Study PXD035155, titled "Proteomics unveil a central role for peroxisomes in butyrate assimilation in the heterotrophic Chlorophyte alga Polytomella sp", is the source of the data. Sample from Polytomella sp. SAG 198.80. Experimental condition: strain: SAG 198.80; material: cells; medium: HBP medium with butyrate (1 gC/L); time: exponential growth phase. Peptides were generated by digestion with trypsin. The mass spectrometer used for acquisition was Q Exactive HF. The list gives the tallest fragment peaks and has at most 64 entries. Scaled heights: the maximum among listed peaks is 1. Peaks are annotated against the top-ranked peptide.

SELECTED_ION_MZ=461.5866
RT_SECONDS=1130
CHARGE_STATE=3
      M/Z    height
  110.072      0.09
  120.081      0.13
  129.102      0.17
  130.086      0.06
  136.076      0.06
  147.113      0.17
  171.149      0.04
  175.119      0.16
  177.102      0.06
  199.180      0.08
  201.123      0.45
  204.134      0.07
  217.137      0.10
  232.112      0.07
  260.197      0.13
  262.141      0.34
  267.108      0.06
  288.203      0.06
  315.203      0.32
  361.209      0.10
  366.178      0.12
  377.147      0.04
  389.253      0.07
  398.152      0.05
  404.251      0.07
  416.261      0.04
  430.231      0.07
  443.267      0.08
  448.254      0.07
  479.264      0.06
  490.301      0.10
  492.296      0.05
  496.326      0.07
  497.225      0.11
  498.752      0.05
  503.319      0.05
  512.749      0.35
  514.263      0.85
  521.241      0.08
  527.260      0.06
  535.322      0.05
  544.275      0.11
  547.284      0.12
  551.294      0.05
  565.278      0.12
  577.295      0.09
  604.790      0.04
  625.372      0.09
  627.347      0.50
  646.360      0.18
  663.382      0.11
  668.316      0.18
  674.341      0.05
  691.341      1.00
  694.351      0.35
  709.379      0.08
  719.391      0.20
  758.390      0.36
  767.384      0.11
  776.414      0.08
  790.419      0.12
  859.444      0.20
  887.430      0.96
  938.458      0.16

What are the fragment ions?
147.113 is y1, 260.197 is y2, 496.326 is y4, 625.372 is y5, 514.263 is b4, 627.347 is b5, 758.390 is b6, 887.430 is b7, 512.749 is b8++, 129.102 is y1-H2O, 130.086 is y1-NH3, 366.178 is int. EHV, 398.152 is int. MEH, 479.264 is int. EHVI, 110.072 is imm(H)

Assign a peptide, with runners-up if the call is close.
#1 IREDLMEHVIK: very strong

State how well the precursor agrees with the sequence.
m/z calculated: 461.5869. Resulting error: -0.6 ppm.

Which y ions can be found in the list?
y1, y2, y4 and y5.

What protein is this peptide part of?
S-adenosylmethionine synthase (PPAR00522_LOCUS7771, A0A7S0YBR9, Polytomella parva), residues 209 to 219.